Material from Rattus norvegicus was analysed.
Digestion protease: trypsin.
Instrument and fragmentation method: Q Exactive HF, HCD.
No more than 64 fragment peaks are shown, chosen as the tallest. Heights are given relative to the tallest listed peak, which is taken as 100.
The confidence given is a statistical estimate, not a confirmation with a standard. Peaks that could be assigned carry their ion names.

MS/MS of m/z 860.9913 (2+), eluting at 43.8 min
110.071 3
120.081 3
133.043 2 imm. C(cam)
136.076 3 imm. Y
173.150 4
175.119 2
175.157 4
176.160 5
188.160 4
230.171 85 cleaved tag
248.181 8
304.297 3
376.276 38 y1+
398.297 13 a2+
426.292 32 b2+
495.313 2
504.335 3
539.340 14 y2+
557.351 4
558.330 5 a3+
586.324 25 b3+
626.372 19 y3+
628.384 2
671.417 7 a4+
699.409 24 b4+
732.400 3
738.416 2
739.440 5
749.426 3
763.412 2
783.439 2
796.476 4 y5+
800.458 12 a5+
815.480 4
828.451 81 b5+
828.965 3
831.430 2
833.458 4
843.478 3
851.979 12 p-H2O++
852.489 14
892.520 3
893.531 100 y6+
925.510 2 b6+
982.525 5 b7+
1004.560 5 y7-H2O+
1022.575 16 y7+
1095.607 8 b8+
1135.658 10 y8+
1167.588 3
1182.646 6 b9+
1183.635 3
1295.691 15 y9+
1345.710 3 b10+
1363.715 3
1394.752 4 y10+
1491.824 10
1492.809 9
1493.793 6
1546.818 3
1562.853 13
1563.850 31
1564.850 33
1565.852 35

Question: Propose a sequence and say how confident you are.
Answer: (+229.16)-PVC(+57.02)LEPGLSYK(+229.16)
Reliability: 0.99
Runners-up: -